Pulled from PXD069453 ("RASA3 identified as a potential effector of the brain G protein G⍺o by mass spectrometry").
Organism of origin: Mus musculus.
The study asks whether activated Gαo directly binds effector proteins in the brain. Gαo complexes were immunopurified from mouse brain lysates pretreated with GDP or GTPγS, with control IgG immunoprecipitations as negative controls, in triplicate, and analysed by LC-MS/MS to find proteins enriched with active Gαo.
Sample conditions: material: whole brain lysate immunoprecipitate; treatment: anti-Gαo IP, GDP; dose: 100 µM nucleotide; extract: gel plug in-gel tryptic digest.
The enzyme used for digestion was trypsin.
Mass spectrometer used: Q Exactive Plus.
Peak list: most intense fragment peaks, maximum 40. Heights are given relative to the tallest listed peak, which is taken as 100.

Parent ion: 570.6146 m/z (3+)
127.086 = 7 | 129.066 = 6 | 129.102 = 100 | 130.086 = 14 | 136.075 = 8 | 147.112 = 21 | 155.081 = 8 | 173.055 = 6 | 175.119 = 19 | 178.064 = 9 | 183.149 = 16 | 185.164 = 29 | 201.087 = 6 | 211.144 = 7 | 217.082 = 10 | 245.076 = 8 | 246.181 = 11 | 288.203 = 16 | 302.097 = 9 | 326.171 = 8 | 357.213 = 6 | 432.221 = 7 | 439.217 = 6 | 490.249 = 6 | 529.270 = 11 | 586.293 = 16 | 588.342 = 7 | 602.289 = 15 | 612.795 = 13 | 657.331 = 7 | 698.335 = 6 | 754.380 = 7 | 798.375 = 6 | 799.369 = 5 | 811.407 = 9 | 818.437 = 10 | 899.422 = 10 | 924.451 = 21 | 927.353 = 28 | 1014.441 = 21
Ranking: {"IKDEPIDTGNHDEVK": "99%"}
Molecular formula: C72H116N20O28
Monoisotopic mass: 1708.8268 Da
Precursor error: -2.8 ppm
Backbone bonds with an ion: 8 of 14
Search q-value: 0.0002
Protein match: Nesprin-1 (Syne1, Q6ZWR6)
Position in protein: 1150-1164
Fragment ions:
y1-H2O	129.102
y1-NH3	130.086
y1	147.112
y2	246.181
internal-PID	326.171
b3	357.213
y4	490.249
b11-NH3 2+	602.289
y11 2+	612.795
y7	798.375
b7	811.407
y8	899.422
y9	1014.441